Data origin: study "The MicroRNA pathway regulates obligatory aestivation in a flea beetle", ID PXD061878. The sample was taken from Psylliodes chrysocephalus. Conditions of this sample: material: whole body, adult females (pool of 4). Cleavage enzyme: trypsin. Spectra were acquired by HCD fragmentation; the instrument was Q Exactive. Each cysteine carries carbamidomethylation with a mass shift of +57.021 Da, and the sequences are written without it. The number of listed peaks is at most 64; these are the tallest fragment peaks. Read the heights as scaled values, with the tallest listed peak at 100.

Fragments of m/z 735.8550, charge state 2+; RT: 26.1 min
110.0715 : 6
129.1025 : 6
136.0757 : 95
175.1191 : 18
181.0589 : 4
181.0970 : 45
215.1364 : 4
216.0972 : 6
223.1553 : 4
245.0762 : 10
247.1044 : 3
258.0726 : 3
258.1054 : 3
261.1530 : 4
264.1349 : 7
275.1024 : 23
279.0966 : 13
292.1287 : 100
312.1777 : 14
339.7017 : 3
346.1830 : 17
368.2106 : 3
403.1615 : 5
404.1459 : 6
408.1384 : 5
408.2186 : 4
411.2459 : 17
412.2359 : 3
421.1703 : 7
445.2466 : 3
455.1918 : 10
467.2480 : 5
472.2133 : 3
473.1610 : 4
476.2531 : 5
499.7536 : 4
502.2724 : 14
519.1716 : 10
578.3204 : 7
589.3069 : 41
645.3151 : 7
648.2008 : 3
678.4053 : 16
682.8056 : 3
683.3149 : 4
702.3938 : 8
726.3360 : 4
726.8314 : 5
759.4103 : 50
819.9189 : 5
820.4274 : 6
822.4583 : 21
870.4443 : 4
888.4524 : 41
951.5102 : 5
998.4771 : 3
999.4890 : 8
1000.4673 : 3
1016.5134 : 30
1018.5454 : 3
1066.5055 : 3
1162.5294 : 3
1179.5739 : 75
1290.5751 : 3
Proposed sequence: YQYQEGISGVGNR
Assignment confidence: 0.99
Error: +3.8 ppm | Bonds covered: 10 of 12 | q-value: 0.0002
Peaks accounted for: 175.1191 [y1+], 346.1830 [y3+], 445.2466 [y4+], 502.2724 [y5+], 589.3069 [y6+], 702.3938 [y7+], 759.4103 [y8+], 888.4524 [y9+], 1016.5134 [y10+], 1179.5739 [y11+], 292.1287 [b2+], 455.1918 [b3+], 870.4443 [y9-H2O+], 999.4890 [y10-NH3+], 499.7536 [y10-H2O++], 645.3151 [y12-H2O++], 275.1024 [b2-NH3+], 264.1349 [a2+], 403.1615 [int YQE-H2O], 421.1703 [int YQE], 136.0757 [immonium Y]